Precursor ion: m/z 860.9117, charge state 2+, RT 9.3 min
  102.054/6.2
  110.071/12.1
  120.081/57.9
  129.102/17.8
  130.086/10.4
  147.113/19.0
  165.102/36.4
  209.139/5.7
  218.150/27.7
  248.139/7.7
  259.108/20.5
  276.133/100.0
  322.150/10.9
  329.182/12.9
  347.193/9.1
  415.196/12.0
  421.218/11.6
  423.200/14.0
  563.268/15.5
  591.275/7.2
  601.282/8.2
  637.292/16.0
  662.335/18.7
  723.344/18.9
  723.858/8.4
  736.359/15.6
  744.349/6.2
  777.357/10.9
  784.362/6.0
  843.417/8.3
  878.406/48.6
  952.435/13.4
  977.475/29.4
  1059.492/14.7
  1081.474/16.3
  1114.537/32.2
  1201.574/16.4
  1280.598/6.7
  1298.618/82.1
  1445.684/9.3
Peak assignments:
mz,ion
147.113,y1
218.150,y2
347.193,y3
563.268,y5
662.335,y6
777.357,y7
878.406,y8
977.475,y9
1114.537,y10
1201.574,y11
601.282,y11(2+)
1298.618,y12
1445.684,y13
723.344,y13(2+)
276.133,b2
423.200,b3
744.349,b6
843.417,b7
1059.492,b9
129.102,y1-H2O
130.086,y1-NH3
329.182,y3-H2O
1280.598,y12-H2O
259.108,b2-NH3
248.139,a2
322.150,int. PSH
421.218,int. PSHV
637.292,int. PSHVTD
102.054,imm E
110.071,imm H
120.081,imm F
Peptide call: FQFPSHVTDVSEEAK
ID confidence: confident, 99%
Mods: none
Precursor error: -0.9 ppm
Backbone bonds with an ion: 12 of 14

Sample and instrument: Cell lysates digested, peptides fractionated into many fractions (possibly stable isotope labelled), analysed by LC-MS/MS on an Orbitrap Fusion Lumos; reanalysed with MaxQuant. Recorded for this sample: material: cells. Protein digestion was performed with trypsin. Which instrument? Orbitrap Fusion Lumos.